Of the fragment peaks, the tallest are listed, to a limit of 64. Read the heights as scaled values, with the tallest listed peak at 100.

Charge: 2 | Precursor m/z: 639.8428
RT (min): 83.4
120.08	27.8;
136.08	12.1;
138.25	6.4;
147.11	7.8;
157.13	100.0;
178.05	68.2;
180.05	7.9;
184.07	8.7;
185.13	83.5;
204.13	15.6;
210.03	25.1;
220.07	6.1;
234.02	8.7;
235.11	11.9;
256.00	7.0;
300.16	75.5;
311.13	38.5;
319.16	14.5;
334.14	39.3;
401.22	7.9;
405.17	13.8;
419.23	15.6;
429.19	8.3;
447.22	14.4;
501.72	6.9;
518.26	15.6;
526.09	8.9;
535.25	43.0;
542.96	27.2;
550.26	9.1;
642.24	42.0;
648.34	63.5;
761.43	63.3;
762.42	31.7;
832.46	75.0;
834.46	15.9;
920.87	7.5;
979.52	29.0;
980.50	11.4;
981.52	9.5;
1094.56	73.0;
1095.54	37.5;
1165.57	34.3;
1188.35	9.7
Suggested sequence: LADFALLCLDGK
Confidence: firm, 99%
Alternatives: -
PTMs: none
Elemental formula: C58H95N13O17S
Theoretical neutral mass: 1277.6690 Da
Error: +1.6 ppm
Intensity explained: 63%
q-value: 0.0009
From protein: Lactotransferrin (LTF, P02788)
Residues: 587-598
Observed mass: 1277.671 Da
Residues the ladder does not order: L1-A2, C8-L9
Fragment matches: 157.13 (a2), 185.13 (b2), 300.16 (b3), 832.46 (y8), 1094.56 (y10), 648.34 (y6), 761.43 (y7), 535.25 (y5), 334.14 (int. ADF), 979.52 (y9), 120.08 (Imm-F), 419.23 (a4), 518.26 (b5), 204.13 (y2), 319.16 (y3), 447.22 (b4), 405.17 (int. ADFA), 401.22 (int. ALLC), 147.11 (y1)

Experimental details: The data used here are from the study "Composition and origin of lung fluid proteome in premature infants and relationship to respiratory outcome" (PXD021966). Sample source (organism): Homo sapiens. Global proteomics of tracheal aspirate and plasma from intubated extremely premature infants with lung injury, to find the composition and origin of lung fluid proteins and candidate biomarkers of later respiratory outcome. This deposit contains tracheal aspirate and plasma runs from different infants. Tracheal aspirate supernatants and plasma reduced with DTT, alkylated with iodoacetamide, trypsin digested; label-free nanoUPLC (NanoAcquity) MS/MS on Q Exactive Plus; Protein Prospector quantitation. Experimental condition: material: tracheal aspirate; clinical group: intubated premature infant with lung injury. enzyme=trypsin. How were the ions fragmented? By HCD.